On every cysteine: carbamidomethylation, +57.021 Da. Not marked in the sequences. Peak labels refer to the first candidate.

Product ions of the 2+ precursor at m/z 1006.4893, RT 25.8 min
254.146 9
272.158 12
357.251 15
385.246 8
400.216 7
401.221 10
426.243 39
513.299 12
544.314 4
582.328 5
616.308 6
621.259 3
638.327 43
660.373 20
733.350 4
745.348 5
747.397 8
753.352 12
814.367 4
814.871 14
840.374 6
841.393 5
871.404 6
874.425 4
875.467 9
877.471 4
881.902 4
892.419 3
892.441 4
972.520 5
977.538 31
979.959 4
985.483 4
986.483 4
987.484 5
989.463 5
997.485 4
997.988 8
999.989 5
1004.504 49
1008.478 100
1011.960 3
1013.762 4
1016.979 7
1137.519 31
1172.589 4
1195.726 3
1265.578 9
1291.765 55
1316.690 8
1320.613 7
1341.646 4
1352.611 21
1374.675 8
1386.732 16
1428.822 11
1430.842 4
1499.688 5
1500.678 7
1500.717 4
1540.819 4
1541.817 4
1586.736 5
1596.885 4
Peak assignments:
426.24 y4
638.33 y6
753.35 y7
840.37 y8
1008.48 y10
1137.52 y11
1265.58 y12
1352.61 y13
1499.69 y14
814.37 y15^2+
272.16 b3
385.25 b4
513.30 b5
660.37 b6
747.40 b7
875.47 b8
1004.50 b9
1172.59 b11
1374.68 b13
1586.74 b15
254.15 b3-18
986.48 b9-18
987.48 b9-17
357.25 a4
997.49 p-18^2+
997.99 p-17^2+
ID: ISALQFSQEPASDPDPGPR, probability 99%
Formula: C87H134N24O31
Theoretical neutral mass: 2010.9647 Da
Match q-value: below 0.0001
Source protein: Ras-related protein Rab-44 (Rab44, Q8CB87)
Residues: 416-434
Order taken from the database: I1-A3, P10-A11, P14-D15, P16-R19

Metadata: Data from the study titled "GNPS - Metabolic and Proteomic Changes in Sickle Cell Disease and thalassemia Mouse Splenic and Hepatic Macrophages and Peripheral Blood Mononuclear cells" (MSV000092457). Sample: Mus musculus. Sample details: material: spleen macrophages; health: beta-thalassemia; genotype: Hbbth3/+ (heterozygous beta1/beta2 globin deletion). Digestion protease: trypsin. These spectra were measured on timsTOF Pro 2.